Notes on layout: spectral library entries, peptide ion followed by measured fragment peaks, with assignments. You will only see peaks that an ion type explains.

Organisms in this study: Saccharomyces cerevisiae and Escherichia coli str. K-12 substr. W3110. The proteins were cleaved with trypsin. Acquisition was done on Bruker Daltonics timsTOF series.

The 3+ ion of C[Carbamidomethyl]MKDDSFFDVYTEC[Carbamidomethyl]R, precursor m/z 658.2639
318.12 ; intensité 2 y2-17
335.15 ; intensité 8 y2
364.65 ; intensité 2 y5^2
446.19 ; intensité 2 y3-18
464.19 ; intensité 11 y3
548.22 ; intensité 2 y4-17
565.24 ; intensité 43 y4
650.23 ; intensité 3 b5
653.77 ; intensité 3 y10-17^2
710.29 ; intensité 4 y5-18
719.25 ; intensité 6 b6-18
728.30 ; intensité 100 y5
737.26 ; intensité 12 b6
884.33 ; intensité 27 b7
924.39 ; intensité 6 y7-18
942.40 ; intensité 26 y7
1031.41 ; intensité 6 b8
1089.47 ; intensité 4 y8
1146.42 ; intensité 7 b9
Assignment confidence: very strong, 99%

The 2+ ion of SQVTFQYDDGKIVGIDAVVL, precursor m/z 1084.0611
315.17 ; intensité 5 b3
563.28 ; intensité 4 b5
691.33 ; intensité 3 b6
854.39 ; intensité 12 b7
883.93 ; intensité 6 b16^2
898.56 ; intensité 3 y9
1651.83 ; intensité 3 b15
1837.89 ; intensité 50 b17
1936.96 ; intensité 48 b18
2036.03 ; intensité 39 b19
2167.11 ; intensité 100 prec
Assignment confidence: very strong, 98%